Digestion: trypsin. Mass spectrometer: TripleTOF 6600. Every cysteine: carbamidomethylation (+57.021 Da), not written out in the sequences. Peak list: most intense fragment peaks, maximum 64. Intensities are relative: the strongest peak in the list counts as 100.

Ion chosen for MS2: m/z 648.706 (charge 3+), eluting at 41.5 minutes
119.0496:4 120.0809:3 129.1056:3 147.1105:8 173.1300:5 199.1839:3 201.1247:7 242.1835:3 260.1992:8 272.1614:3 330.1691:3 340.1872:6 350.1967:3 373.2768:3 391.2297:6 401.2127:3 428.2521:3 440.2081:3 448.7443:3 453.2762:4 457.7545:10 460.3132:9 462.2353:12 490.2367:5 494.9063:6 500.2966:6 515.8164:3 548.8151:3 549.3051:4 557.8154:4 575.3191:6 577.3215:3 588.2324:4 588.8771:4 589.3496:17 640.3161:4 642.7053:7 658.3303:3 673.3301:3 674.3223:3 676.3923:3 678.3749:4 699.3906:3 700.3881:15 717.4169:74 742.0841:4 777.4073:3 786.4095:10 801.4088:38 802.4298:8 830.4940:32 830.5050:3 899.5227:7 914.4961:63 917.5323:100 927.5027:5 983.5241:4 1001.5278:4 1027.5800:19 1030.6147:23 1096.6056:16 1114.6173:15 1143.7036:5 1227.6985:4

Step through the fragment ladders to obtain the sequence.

In neutral form, the 3+ precursor at m/z 648.706 has a mass of 1943.096 Da.

y series, C-terminal residue first, counted from water plus a proton (19.018):
y1 147.1105: +128.0927 = K
y2 260.1992: +113.0887 = L/I
y3 373.2768: +113.0776 = L/I
y4 460.3132: +87.0364 = S
y5 589.3496: +129.0364 = E
y6 717.4169: +128.0673 = Q
y7 830.4940: +113.0771 = L/I
y8 917.5323: +87.0383 = S
y9 1030.6147: +113.0824 = L/I
y10 1143.7036: +113.0889 = L/I
From the end of the y ladder to the whole peptide (MH+): 800.40 = a gap, left open

Reading the b ions from the N-terminus, with a proton (1.007) as the start:
b2 242.1835: +241.1762 = a gap (could be K + L/I, in either order)
b? 428.2521: +186.0686 = a gap (could be W, or A + D, or E + G, in either order)
b? 575.3191: +147.0670 = F
b? 801.4088: +226.0897 = a gap (could be E + P, in either order)
b? 914.4961: +113.0873 = L/I
b? 1027.5800: +113.0839 = L/I
b? 1114.6173: +87.0373 = S
b? 1227.6985: +113.0812 = L/I

Putting the steps together: (241.1762 Da)(186.0686 Da)F(226.0897 Da)LLSLQESLLK. This is not a full sequence. Each L may be isoleucine.

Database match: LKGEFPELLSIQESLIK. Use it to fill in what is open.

LK weighs 241.179, for the gap of 241.1762.
GE weighs 186.064, for the gap of 186.0686.
PE weighs 226.095, for the gap of 226.0897.
Total: 1943.098 Da calculated, 1943.096 Da from the precursor.

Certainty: 99%
Peak labels: [(147.1105, "y(1)"), (260.1992, "y(2)"), (373.2768, "y(3)"), (460.3132, "y(4)"), (589.3496, "y(5)"), (717.4169, "y(6)"), (830.4940, "y(7)"), (917.5323, "y(8)"), (1030.6147, "y(9)"), (515.8164, "y(9)++"), (1143.7036, "y(10)"), (242.1835, "b(2)"), (428.2521, "b(4)"), (575.3191, "b(5)"), (801.4088, "b(7)"), (401.2127, "b(7)++"), (914.4961, "b(8)"), (457.7545, "b(8)++"), (1027.5800, "b(9)"), (1114.6173, "b(10)"), (557.8154, "b(10)++"), (1227.6985, "b(11)"), (678.3749, "b(12)++"), (786.4095, "b(14)++"), (699.3906, "y(6)-H2O"), (700.3881, "y(6)-NH3"), (899.5227, "y(8)-H2O"), (676.3923, "y(12)-H2O++"), (448.7443, "b(8)-H2O++"), (1096.6056, "b(10)-H2O"), (548.8151, "b(10)-H2O++"), (549.3051, "b(10)-NH3++"), (777.4073, "b(14)-H2O++"), (642.7053, "parent-H2O+++"), (173.1300, "internal-LS-CO"), (201.1247, "internal-LS"), (330.1691, "internal-ESL"), (340.1872, "internal-PEL"), (462.2353, "internal-KGEF"), (120.0809, "imm F")]